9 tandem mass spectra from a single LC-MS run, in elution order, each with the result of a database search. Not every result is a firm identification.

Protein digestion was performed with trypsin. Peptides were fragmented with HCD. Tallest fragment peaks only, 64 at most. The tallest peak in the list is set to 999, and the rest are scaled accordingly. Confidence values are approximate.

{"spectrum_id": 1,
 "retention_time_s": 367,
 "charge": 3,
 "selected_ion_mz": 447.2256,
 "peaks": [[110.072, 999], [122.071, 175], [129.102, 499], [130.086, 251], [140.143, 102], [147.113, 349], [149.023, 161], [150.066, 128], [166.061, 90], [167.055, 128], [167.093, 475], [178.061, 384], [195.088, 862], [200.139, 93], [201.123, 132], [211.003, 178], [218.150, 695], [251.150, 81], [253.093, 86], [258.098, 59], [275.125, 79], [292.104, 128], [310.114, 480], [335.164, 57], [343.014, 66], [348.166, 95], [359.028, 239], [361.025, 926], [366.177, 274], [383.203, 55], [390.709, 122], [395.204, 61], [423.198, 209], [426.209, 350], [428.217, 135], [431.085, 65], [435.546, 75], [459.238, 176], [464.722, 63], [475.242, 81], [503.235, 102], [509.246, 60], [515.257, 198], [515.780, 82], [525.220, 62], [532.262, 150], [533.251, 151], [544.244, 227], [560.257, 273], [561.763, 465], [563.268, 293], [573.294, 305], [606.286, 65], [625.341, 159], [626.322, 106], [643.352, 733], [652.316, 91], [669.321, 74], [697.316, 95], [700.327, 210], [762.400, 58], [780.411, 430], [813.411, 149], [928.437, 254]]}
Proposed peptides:
* GHDIHHPRGDAK (very high, 99%)
Mass error: +0.6 ppm | Cleavage: one end was not made by the enzyme
What each peak is: y1 (147.113), y2 (218.150), y3 2+ (167.093), y6 (643.352), y7 (780.411), y7 2+ (390.709), y8 2+ (459.238), y9 2+ (515.780), y10 2+ (573.294), y11 3+ (428.217), b2 (195.088), b3 (310.114), b4 (423.198), b5 (560.257), b6 (697.316), b10 2+ (561.763), y1-H2O (129.102), y1-NH3 (130.086), y2-H2O (200.139), y2-NH3 (201.123), y6-H2O (625.341), y6-NH3 (626.322), y7-H2O (762.400), b3-H2O (292.104), a4 (395.204), a5 (532.262), a6 (669.321), int. IH (251.150), int. HD (253.093), int. HH (275.125), int. HDI (366.177), int. PRGD (426.209), int. HDIH (503.235), imm. H (110.072)

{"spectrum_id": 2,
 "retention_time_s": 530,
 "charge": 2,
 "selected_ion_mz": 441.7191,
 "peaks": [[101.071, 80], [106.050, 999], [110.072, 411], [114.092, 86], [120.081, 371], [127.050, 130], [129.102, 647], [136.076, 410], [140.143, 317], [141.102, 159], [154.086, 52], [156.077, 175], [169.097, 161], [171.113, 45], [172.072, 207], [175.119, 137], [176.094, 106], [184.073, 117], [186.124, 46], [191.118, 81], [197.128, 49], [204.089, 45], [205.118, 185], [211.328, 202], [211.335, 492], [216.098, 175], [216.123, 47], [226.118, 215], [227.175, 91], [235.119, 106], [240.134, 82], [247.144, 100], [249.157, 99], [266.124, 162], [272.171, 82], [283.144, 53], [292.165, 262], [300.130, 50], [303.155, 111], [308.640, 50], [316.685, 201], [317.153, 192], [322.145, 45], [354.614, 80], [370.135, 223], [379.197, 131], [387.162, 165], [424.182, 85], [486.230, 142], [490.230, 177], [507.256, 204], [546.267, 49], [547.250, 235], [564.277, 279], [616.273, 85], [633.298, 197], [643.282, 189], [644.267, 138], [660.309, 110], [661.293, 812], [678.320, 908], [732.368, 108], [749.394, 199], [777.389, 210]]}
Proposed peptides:
* KYSQGNVS (very high, 99%)
Mass error: -0.7 ppm | Cleavage: one end was not made by the enzyme
What each peak is: y1 (106.050), y2 (205.118), b2 (292.165), b3 (379.197), b4 (507.256), b5 (564.277), b6 (678.320), b7 (777.389), y5-H2O (486.230), b4-NH3 (490.230), b5-H2O (546.267), b5-NH3 (547.250), b6-H2O (660.309), b6-NH3 (661.293), a7 (749.394), int. GN (172.072), int. SQ (216.098), int. QGN (300.130), int. SQGN (387.162), imm. Q (101.071), imm. Y (136.076)

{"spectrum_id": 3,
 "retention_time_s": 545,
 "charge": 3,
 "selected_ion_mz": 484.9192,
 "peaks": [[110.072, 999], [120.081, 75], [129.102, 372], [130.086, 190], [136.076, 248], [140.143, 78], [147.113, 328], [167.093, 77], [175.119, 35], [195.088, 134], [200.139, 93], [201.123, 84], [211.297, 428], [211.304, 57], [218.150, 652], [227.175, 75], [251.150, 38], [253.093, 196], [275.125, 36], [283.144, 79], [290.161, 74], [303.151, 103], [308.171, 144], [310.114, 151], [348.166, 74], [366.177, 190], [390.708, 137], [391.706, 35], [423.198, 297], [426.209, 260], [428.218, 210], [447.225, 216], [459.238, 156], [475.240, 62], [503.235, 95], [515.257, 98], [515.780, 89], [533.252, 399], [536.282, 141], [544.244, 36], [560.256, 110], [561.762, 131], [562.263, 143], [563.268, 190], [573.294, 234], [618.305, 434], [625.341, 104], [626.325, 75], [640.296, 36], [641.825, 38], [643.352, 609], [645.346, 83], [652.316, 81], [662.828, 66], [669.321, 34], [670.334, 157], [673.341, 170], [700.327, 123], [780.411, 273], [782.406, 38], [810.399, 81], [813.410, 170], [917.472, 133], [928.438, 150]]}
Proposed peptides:
* LGHDIHHPRGDAK (very high, 99%)
Mass error: -1.7 ppm | Cleavage: one end was not made by the enzyme
What each peak is: y1 (147.113), y2 (218.150), y3 2+ (167.093), y6 (643.352), y7 (780.411), y7 2+ (390.708), y8 (917.472), y8 2+ (459.238), y9 2+ (515.780), y10 2+ (573.294), y11 2+ (641.825), y11 3+ (428.218), y12 2+ (670.334), y12 3+ (447.225), b3 (308.171), b4 (423.198), b5 (536.282), b6 (673.341), b7 (810.399), b11 2+ (618.305), y1-H2O (129.102), y1-NH3 (130.086), y2-H2O (200.139), y2-NH3 (201.123), y6-H2O (625.341), y6-NH3 (626.325), b3-H2O (290.161), a6 (645.346), a7 (782.406), int. GH (195.088), int. IH (251.150), int. HD (253.093), int. HH (275.125), int. GHD (310.114), int. HDI (366.177), int. PRGD (426.209), int. HDIH (503.235), imm. H (110.072)

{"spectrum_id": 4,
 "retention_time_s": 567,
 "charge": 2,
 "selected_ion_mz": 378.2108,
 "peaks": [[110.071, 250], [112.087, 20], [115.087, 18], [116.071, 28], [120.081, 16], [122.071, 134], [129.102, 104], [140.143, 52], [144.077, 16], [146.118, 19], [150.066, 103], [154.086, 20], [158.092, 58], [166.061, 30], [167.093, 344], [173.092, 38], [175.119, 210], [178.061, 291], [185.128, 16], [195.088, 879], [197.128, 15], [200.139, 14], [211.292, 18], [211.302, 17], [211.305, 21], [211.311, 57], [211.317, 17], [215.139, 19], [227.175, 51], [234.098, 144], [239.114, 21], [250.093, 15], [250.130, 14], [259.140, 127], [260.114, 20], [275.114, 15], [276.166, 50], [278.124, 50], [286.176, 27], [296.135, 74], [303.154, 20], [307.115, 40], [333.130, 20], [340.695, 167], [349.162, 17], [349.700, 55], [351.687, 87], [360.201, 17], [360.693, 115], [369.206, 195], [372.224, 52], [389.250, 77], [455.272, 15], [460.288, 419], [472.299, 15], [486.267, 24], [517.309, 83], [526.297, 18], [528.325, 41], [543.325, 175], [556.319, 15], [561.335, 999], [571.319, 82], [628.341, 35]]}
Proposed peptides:
* GHTALTR (very high, 99%)
Mass error: -2.0 ppm | Cleavage: one end was not made by the enzyme
What each peak is: y1 (175.119), y2 (276.166), y3 (389.250), y4 (460.288), y5 (561.335), y6 2+ (349.700), b2 (195.088), b3 (296.135), y1-NH3 (158.092), y2-NH3 (259.140), y3-NH3 (372.224), y5-H2O (543.325), y6-H2O 2+ (340.695), b3-H2O (278.124), b4-H2O (349.162), a2 (167.093), p-H2O 2+ (369.206), int. TA (173.092), int. AL (185.128), int. LT-H2O (197.128), int. LT (215.139), int. HT (239.114), int. TAL (286.176), imm. H (110.071), imm. R-NH3 (112.087)

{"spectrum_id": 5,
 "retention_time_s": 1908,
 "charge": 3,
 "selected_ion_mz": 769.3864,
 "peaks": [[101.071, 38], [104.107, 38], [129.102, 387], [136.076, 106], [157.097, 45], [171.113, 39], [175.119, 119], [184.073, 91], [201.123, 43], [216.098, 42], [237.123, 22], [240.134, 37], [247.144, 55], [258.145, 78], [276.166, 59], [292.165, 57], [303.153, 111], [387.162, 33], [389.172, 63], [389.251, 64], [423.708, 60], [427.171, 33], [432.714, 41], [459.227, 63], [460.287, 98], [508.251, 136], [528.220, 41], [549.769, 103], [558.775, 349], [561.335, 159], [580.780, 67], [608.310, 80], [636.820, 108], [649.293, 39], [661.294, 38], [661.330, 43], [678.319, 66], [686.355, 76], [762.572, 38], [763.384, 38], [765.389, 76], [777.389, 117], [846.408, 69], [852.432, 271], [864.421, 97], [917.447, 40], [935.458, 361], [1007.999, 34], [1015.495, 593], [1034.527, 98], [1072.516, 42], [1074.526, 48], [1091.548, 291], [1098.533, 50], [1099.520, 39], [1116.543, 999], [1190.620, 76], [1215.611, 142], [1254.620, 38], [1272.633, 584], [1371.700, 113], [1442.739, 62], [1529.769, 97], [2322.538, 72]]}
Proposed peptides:
* KYSQGNVSAVGVTYD[Dehydrated]GHTALTR (high, 85%)
* none of these (very low, 15%)
Mass error: -3.4 ppm
What each peak is: y1 (175.119), y2 (276.166), y3 (389.251), y4 (460.287), y5 (561.335), y8 (852.432), y9 (1015.495), y9 2+ (508.251), y10 (1116.543), y10 2+ (558.775), y11 (1215.611), y11 2+ (608.310), y12 (1272.633), y12 2+ (636.820), y13 (1371.700), y13 2+ (686.355), y14 (1442.739), y15 (1529.769), y15 2+ (765.389), y20 2+ (1007.999), b2 (292.165), b6 (678.319), b7 (777.389), b8 (864.421), b8 2+ (432.714), b9 (935.458), b10 (1034.527), b11 (1091.548), b12 (1190.620), y10-H2O (1098.533), y10-NH3 (1099.520), y10-H2O 2+ (549.769), y12-H2O (1254.620), b6-NH3 (661.294), b8-H2O (846.408), b8-H2O 2+ (423.708), b9-H2O (917.447), b9-H2O 2+ (459.227), b11-NH3 (1074.526), p-H2O 3+ (763.384), int. VG-CO (129.102), int. VG (157.097), int. AV (171.113), int. VT (201.123), int. SQ (216.098), int. VSA-H2O (240.134), int. VSA (258.145), int. SQGN (387.162), imm. Q (101.071), imm. Y (136.076)

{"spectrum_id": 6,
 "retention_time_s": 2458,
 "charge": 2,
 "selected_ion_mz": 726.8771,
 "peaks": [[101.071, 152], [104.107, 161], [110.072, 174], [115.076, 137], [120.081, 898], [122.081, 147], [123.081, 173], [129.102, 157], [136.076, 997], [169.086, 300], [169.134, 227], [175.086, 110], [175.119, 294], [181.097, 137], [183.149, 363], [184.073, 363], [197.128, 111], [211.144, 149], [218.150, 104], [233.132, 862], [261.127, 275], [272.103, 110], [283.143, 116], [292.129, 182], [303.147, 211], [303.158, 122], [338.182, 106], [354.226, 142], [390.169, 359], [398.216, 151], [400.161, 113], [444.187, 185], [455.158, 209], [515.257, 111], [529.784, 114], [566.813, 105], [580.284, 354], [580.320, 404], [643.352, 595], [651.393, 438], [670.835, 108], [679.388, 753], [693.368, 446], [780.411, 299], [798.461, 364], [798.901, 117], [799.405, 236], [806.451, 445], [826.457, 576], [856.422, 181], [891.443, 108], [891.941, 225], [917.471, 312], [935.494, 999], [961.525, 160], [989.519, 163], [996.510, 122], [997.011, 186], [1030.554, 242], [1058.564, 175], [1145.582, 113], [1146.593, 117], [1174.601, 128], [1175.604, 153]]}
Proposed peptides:
* LGHDIHHPRGDAK (moderate, 80%)
* none of these (very low, 20%)
What each peak is: y2 (218.150), y6 (643.352), y7 (780.411), y8 (917.471), y9 (1030.554), y10 (1145.582), y1-H2O (129.102), imm. H (110.072), y10 isotope (1146.593)

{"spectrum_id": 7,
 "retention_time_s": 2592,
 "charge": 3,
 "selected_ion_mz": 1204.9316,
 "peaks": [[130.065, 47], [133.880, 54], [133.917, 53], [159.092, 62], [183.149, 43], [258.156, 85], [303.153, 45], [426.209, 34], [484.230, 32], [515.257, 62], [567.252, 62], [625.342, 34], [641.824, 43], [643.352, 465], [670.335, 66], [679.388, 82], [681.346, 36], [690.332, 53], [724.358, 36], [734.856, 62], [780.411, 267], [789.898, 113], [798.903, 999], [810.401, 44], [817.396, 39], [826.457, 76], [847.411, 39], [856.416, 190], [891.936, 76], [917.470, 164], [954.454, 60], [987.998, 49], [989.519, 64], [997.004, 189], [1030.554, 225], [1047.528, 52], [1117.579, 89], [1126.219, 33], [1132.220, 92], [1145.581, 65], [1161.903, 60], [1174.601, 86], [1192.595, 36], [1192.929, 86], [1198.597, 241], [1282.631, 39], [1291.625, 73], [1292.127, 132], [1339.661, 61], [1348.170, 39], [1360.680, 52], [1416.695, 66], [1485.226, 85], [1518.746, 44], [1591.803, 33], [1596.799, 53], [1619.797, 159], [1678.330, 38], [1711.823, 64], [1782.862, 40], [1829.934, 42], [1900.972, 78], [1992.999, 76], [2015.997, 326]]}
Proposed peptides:
* RTPPAGVFYQGWSATPIAN[Deamidated]GSLGHDIHHPRGDAK at M+1 (high, 90%)
What each peak is: y6 (643.352), y7 (780.411), y8 (917.470), y9 (1030.554), y10 (1145.581), y11 (1282.631), y11 2+ (641.824), y12 (1339.661), y12 2+ (670.335), y15 (1596.799), y15 2+ (798.903), y16 (1711.823), y16 2+ (856.416), y17 (1782.862), y17 2+ (891.936), y19 (1992.999), y19 2+ (997.004), y20 2+ (1047.528), b2 (258.156), b7 (679.388), b8 (826.457), b9 (989.519), b10 (1117.579), b11 (1174.601), b12 (1360.680), b13 2+ (724.358), b14 (1518.746), b15 (1619.797), b15 2+ (810.401), b17 (1829.934), b18 (1900.972), b19 (2015.997), b25 2+ (1291.625), b26 2+ (1348.170), b27 2+ (1416.695), b28 2+ (1485.226), y6-H2O (625.342), y15-H2O 2+ (789.898), y16-H2O 2+ (847.411), y19-H2O 2+ (987.998), a15 (1591.803), p-H2O 3+ (1198.597), int. PRGD (426.209), imm. W (159.092), b25 2+ isotope (1292.127)

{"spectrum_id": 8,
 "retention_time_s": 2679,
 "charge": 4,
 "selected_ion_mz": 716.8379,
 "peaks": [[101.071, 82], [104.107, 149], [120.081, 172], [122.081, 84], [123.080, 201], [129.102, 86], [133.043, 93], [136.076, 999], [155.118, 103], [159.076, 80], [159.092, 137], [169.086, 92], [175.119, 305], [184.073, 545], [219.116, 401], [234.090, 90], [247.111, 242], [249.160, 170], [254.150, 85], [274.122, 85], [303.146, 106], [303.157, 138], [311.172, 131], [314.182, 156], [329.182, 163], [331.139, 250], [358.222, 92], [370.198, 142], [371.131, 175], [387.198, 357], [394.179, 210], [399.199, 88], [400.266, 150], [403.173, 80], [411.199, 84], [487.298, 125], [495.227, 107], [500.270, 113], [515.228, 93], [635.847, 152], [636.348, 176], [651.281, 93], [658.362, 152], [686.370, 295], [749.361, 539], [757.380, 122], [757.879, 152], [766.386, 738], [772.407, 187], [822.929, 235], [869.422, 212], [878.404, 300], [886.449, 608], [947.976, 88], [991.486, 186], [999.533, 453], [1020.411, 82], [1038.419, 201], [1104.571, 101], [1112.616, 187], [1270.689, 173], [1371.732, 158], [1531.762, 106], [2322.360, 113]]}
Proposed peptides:
* M[Oxidation]VFTSSADGGSYIC[Carbamidomethyl]TGTLLNNGNSPKR at M+1 (very high, 99%)
What each peak is: y1 (175.119), y3 (400.266), y4 (487.298), y6 (658.362), y7 (772.407), y8 (886.449), y9 (999.533), y9 2+ (500.270), y10 (1112.616), y12 (1270.689), y12 2+ (635.847), y13 (1371.732), y13 2+ (686.370), y14 (1531.762), y14 2+ (766.386), y15 2+ (822.929), y17 2+ (947.976), b2 (247.111), b3 (394.179), b4 (495.227), y8-NH3 (869.422), y14-H2O 2+ (757.380), y14-NH3 2+ (757.879), b6-H2O (651.281), b11-H2O (1038.419), a2 (219.116), int. SA (159.076), int. IC[Carbamidomethyl] (274.122), int. LNNG (399.199), imm. F (120.081), imm. C(cam) (133.043), imm. Y (136.076), y12 2+ isotope (636.348)

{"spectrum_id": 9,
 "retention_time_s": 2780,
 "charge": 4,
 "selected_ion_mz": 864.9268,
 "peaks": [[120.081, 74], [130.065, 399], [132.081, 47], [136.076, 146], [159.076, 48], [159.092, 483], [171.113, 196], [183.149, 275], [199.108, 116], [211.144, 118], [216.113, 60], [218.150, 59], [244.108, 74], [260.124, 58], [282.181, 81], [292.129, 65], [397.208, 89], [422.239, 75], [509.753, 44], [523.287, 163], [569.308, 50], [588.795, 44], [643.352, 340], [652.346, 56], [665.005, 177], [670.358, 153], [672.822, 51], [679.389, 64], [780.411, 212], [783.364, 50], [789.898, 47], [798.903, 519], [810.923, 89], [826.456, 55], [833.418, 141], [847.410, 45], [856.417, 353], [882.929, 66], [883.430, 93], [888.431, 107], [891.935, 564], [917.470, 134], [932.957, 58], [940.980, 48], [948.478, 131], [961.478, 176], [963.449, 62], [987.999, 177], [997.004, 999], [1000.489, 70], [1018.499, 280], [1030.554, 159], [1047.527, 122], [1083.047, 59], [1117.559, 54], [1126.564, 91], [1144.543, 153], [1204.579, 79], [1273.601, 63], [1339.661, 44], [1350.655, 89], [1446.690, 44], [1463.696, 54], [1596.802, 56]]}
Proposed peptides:
* TPPAGVFYQGWSATPIAN[Deamidated]GSLGHDIHHPRGDAK at M+1 (high, 90%)
What each peak is: y2 (218.150), y6 (643.352), y7 (780.411), y8 (917.470), y9 (1030.554), y12 (1339.661), y15 (1596.802), y15 2+ (798.903), y16 2+ (856.417), y17 2+ (891.935), y18 2+ (948.478), y19 2+ (997.004), y19 3+ (665.005), y20 2+ (1047.527), y21 2+ (1083.047), y22 2+ (1126.564), b2 (199.108), b6 (523.287), b7 (670.358), b8 (833.418), b9 (961.478), b10 (1018.499), b11 (1204.579), b14 (1463.696), y15-H2O 2+ (789.898), y16-H2O 2+ (847.410), y17-H2O 2+ (882.929), y17-NH3 2+ (883.430), y19-H2O 2+ (987.999), y22-H2O 2+ (1117.559), b7-H2O (652.346), b10-H2O (1000.489), b12-H2O (1273.601), a2 (171.113), int. SA (159.076), int. PI-CO (183.149), int. PI (211.144), int. GW-CO (216.113), int. GW (244.108), int. SAT (260.124), int. PIA (282.181), int. YQ (292.129), int. PIAN[Deamidated] (397.208), int. PPAGV (422.239), int. PPAGVF (569.308), imm. F (120.081), imm. Y (136.076), imm. W (159.092)